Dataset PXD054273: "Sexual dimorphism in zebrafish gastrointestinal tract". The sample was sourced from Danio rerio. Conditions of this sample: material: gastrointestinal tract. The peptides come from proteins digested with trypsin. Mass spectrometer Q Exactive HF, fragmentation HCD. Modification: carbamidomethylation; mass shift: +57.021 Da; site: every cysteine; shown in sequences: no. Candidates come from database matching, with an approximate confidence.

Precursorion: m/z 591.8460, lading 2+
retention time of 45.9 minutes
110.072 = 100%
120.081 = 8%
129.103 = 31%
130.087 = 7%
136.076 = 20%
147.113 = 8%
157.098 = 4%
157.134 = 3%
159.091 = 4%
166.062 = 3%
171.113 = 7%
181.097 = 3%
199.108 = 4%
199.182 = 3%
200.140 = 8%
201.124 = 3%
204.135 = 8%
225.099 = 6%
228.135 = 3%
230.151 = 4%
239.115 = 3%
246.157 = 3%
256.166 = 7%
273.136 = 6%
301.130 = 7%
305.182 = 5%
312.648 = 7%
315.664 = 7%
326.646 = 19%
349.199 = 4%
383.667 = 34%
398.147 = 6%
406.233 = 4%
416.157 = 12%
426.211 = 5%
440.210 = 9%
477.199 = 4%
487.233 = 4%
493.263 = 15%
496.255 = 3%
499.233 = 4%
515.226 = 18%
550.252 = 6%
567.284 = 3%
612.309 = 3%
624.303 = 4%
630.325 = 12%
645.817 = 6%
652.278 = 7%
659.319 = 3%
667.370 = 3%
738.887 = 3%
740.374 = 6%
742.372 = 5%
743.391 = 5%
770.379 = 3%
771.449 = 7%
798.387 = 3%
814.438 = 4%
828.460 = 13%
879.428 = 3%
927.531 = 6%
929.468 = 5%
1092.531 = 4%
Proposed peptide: GVVVGPILSDAR
Certainty: 0.90
PTMs: none
Theoretical neutral mass: 1181.6768 Da
Precursor error: +0.5 ppm
Cleavages seen: 4 of 11
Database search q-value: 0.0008
From protein: Cartilage acidic protein 1a isoform X1 (crtac1a, A0A8M9Q5Y3)
Protein positions: 230-241
Annotation:
mz,ion
246.157,y2
828.460,y8
927.531,y9
157.098,b2
256.166,b3
129.103,a2
Probable co-eluting peptide: HYDVHNLYGLSHTKPTYDALHSTTGK (5+, m/z 591.89): y1 147.113, y2 204.135, b2 301.130, y3 305.182, y4 406.233, b3 416.157, y5 493.263, b4 515.226, y6 630.325, y9 929.468, y10 1092.531